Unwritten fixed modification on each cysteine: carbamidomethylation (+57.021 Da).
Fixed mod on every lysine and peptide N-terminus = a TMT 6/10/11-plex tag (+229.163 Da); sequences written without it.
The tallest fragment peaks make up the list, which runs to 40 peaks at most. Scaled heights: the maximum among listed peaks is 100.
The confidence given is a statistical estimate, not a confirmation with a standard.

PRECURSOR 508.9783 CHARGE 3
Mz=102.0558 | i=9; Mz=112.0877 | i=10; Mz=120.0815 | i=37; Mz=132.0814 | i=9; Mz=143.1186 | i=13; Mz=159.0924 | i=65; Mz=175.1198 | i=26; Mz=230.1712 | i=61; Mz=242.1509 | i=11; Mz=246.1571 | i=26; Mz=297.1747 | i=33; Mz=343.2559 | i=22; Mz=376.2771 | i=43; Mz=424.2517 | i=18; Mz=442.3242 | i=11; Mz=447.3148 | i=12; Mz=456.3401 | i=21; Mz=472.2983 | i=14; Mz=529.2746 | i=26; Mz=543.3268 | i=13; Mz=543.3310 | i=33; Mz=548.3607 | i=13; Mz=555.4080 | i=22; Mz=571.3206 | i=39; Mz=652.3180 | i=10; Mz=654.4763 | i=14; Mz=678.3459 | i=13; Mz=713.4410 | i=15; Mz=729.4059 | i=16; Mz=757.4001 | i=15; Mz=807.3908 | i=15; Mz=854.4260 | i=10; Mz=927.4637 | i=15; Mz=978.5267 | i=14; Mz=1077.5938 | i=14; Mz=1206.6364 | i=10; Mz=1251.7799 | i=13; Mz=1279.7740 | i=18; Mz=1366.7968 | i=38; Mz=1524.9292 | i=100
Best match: LLVVWRPGEAR
Estimated confidence: 0.99
Also possible: -
Modified residues: only the fixed ones; Monoisotopic mass: 1523.9139 Da; Mass error: -0.6 ppm; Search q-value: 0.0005; Species: Cupriavidus necator
Fragment annotation: 175.1198 y1; 246.1571 y2; 529.2746 y5; 343.2559 b1; 456.3401 b2; 555.4080 b3; 654.4763 b4; 1279.7740 b9; 854.4260 y7-NH3; 1251.7799 a9; 1524.9292 prec; 102.0558 imm(E); 112.0877 imm(R-NH3); 159.0924 imm(W); 230.1712 intact tag

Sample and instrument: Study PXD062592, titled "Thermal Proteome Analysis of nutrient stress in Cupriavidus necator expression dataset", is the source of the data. The origin of the sample is Cupriavidus necator H16. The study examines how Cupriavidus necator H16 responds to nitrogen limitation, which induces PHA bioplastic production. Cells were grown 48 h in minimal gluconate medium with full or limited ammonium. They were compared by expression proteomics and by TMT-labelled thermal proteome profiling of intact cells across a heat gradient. Conditions of this sample: strain: H16; material: cells. The sample was digested using trypsin. Instrument = Q Exactive. Processing: isotope clusters collapsed and converted to charge 1; other peaks left as measured.